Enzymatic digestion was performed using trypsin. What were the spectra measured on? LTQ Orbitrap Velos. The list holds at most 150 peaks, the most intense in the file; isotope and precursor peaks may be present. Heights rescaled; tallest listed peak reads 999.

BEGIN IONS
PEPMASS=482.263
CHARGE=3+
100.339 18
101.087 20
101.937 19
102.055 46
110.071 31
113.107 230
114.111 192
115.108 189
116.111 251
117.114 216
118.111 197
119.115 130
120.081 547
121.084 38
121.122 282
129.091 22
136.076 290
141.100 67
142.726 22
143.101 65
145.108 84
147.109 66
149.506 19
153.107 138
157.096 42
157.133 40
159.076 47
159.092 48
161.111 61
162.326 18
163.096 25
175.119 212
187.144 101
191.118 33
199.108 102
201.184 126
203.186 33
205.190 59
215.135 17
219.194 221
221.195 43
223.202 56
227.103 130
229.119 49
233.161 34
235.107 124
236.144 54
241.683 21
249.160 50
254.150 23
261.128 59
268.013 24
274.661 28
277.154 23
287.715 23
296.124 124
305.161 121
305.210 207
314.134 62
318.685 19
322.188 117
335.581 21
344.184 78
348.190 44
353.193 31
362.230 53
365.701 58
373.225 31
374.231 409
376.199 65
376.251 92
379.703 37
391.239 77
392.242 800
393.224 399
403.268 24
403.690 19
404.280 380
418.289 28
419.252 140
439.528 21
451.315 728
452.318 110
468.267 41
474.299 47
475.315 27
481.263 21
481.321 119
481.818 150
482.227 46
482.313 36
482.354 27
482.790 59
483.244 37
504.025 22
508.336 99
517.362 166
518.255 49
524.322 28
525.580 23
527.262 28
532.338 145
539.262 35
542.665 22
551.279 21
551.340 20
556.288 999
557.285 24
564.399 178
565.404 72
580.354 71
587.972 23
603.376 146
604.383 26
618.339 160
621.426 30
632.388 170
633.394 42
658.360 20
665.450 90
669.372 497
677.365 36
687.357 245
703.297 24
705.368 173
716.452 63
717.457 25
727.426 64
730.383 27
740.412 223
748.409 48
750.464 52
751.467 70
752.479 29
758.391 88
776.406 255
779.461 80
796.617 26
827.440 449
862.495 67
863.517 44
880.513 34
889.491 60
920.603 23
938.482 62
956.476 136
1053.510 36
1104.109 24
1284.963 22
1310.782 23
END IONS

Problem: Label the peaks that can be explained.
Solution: y1 175.119, y2 322.188, y3 393.224, y4 556.288, y5 669.372, y6 740.412, y7 827.440, y8 956.476, b1 392.242, b3 618.339, b4 705.368, b5 776.406, b6 889.491, y2-NH3 305.161, y3-NH3 376.199, y4-NH3 539.262, y8-H2O 938.482, b4-H2O 687.357, b5-H2O 758.391, a5 748.409, SA internal 159.076, PE-CO internal 199.108, PE internal 227.103, YA internal 235.107, LY-CO internal 249.160, LY internal 277.154, PES-H2O internal 296.124, PES internal 314.134, ALY internal 348.190, imm E 102.055, imm Y 136.076, intact tag 305.210, reporter ion 113.107, reporter ion 114.111, reporter ion 115.108, reporter ion 116.111, reporter ion 117.114, reporter ion 118.111, reporter ion 119.115, reporter ion 121.122

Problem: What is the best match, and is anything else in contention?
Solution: [+304.2054]-SPESALYAFR
Confidence: high

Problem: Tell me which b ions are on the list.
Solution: b1, b3, b4, b5 and b6.